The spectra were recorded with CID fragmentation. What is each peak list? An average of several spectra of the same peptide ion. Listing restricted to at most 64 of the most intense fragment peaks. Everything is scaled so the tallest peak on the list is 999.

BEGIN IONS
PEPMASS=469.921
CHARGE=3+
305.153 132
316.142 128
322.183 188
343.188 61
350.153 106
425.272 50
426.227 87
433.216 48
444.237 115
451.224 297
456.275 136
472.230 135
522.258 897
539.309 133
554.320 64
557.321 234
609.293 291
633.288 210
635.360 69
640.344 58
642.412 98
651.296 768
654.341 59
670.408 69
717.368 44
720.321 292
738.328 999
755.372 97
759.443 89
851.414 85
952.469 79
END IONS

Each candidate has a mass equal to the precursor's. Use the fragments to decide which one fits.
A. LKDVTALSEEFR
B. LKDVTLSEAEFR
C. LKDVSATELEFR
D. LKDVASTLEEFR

The answer is B. Ion matches (b and y): 7 for A, 10 for B, 5 for C and 4 for D.

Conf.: 99%
What each peak is:
305.153 y(2)-NH3
316.142 internal DVT
322.183 y(2)
343.188 internal KDV
433.216 y(3)-H2O
444.237 internal KDVT
451.224 y(3)
456.275 b(4)
522.258 y(4)
539.309 b(5)-H2O
557.321 b(5)
633.288 y(5)-H2O
642.412 a(6)
651.296 y(5)
670.408 b(6)
720.321 y(6)-H2O
738.328 y(6)
851.414 y(7)
952.469 y(8)